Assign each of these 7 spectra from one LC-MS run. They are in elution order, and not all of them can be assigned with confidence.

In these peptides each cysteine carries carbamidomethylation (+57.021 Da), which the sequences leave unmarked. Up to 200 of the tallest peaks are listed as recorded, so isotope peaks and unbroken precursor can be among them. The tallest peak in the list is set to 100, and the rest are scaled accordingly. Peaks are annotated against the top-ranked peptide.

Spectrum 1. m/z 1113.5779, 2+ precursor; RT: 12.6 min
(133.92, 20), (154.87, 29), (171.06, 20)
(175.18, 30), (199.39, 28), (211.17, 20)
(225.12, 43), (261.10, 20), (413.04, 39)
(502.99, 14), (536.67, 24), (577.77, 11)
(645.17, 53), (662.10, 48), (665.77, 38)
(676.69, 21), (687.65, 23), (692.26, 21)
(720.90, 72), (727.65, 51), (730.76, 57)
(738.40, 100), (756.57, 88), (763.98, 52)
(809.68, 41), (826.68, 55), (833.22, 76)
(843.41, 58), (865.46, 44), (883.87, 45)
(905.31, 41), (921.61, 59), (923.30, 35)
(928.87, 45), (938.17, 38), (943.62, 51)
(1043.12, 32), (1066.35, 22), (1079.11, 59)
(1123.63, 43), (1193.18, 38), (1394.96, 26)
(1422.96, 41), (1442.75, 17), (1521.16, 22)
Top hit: no confident match

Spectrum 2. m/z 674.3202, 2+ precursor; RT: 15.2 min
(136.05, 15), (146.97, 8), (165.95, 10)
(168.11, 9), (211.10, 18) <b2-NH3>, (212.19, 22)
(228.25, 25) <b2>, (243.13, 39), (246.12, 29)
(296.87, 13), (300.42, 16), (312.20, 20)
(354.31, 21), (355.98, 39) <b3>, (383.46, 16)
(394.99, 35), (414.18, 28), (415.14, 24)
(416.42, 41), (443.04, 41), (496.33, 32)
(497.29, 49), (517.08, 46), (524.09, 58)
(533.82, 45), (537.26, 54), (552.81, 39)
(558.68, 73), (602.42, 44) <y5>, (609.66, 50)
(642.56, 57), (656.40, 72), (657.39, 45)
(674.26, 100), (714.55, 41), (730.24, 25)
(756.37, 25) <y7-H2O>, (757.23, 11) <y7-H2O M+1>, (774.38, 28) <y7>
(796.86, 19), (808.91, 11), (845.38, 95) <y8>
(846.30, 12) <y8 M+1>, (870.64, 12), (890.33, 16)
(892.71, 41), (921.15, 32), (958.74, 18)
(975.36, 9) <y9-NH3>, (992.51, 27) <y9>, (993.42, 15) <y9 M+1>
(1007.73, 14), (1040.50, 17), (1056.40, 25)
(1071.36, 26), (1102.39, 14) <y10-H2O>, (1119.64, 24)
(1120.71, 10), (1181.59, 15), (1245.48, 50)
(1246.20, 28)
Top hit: INQM(ox)ATAPDSQR
Reliability: 0.85
Next best: another sequence or form (confidence 0.15)
Precursor error: +0.7 ppm
Matched intensity: 19%

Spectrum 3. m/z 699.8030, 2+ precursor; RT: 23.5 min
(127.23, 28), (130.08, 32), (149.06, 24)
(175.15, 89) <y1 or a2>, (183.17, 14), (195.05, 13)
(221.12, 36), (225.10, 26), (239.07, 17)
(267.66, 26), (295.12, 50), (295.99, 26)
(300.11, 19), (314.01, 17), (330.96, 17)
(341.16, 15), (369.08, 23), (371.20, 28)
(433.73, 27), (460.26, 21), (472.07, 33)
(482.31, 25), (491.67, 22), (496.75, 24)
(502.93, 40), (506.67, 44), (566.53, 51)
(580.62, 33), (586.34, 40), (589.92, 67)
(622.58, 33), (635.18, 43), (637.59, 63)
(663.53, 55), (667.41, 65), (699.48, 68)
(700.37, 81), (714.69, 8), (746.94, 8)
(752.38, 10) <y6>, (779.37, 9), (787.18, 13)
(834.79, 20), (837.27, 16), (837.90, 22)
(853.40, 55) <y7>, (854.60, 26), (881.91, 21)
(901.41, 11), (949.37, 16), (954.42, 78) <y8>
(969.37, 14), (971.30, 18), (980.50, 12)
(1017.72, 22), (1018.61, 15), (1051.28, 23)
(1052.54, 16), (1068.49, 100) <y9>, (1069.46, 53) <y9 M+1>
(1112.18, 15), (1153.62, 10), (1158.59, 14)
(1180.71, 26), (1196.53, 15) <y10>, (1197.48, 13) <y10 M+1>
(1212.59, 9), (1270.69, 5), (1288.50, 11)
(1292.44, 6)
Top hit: AMQNTTDMETTR
Reliability: 0.99
Precursor error: -0.0 ppm
Matched intensity: 20%

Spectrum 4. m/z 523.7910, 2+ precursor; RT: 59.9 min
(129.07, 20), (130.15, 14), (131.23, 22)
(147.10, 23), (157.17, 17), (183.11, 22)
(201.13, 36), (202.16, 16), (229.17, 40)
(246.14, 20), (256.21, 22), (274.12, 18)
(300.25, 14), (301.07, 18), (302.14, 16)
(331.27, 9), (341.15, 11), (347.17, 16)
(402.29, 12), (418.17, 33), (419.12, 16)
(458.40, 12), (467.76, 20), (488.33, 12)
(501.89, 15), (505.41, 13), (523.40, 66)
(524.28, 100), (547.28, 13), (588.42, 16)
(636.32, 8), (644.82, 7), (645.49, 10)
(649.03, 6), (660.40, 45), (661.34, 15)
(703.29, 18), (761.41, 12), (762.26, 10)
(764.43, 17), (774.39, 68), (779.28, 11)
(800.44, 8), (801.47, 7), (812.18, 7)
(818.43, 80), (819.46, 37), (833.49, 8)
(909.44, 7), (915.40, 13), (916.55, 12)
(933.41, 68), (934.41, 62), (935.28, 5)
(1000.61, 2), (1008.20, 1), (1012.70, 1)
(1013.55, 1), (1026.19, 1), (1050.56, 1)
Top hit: no peptide assigned

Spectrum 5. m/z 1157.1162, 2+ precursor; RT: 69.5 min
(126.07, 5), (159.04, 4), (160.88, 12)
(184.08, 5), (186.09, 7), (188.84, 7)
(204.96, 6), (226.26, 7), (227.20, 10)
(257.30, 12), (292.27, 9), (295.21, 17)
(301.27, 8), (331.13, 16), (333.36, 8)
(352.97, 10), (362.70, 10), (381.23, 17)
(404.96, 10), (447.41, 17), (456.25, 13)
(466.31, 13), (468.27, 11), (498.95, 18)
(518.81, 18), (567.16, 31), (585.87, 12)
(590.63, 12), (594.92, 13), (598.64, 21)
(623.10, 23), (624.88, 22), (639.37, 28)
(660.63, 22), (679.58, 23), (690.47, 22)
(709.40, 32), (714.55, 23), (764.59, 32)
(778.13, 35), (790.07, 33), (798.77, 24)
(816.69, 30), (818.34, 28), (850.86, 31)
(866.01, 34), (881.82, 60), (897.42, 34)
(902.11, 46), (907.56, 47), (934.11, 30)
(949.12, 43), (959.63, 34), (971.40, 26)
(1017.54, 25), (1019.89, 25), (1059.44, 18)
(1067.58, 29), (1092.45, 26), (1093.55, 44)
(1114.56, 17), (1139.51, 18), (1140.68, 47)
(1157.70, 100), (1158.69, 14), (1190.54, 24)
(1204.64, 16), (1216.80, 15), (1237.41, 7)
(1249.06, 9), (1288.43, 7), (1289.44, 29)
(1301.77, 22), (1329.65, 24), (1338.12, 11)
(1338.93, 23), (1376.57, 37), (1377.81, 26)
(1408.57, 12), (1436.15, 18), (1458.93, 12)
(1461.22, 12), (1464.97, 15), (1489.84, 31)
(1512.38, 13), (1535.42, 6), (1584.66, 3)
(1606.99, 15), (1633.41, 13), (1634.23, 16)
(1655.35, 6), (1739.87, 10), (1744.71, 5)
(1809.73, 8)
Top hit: not identified

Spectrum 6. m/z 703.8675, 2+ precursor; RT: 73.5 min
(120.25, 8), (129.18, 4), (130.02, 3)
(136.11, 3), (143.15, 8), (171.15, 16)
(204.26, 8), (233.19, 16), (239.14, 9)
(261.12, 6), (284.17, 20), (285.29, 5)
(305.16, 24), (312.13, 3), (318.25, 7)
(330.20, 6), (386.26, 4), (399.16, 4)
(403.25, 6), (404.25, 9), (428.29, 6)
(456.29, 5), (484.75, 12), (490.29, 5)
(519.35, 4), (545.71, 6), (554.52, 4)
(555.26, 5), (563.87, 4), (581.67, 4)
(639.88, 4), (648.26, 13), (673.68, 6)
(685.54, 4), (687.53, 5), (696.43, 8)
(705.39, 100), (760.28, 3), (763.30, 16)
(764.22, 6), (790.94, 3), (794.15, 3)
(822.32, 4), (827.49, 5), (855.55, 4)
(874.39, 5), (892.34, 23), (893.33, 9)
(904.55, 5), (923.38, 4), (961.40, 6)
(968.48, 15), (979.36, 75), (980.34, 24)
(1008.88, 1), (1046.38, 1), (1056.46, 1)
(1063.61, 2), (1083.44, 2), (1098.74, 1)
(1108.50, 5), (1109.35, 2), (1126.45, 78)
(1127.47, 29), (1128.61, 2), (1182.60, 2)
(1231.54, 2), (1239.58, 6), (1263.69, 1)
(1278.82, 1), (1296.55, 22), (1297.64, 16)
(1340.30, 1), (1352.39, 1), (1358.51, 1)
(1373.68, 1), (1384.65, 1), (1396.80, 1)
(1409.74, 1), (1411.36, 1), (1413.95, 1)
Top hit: unassigned

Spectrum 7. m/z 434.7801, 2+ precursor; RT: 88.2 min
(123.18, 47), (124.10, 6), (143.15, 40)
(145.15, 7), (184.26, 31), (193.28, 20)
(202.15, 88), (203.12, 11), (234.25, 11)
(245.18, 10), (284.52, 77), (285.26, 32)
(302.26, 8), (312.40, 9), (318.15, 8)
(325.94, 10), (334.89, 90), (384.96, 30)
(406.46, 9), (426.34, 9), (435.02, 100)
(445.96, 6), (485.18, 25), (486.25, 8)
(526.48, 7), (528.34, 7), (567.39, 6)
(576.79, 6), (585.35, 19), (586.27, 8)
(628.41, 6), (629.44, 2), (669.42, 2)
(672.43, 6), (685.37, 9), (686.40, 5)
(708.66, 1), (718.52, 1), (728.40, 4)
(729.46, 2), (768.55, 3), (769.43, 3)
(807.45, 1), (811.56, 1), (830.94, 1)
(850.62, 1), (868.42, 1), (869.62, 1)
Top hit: unidentified

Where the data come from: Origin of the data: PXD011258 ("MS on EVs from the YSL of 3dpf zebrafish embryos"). Derived from Danio rerio. The study characterises extracellular vesicles (exosomes) in zebrafish using CD63-pHluorin as a marker. EVs from cultured zebrafish fibroblasts were profiled first. Then EVs from dissociated 3 dpf embryos expressing CD63-pHluorin in the yolk syncytial layer were enriched by GFP-trap and compared with a background pull-down from non-expressing control embryos. Sample conditions: material: extracellular vesicles. enzyme=trypsin. Acquisition details: instrument LTQ Orbitrap, fragmentation HCD. Fragment tolerance: 0.5 m/z.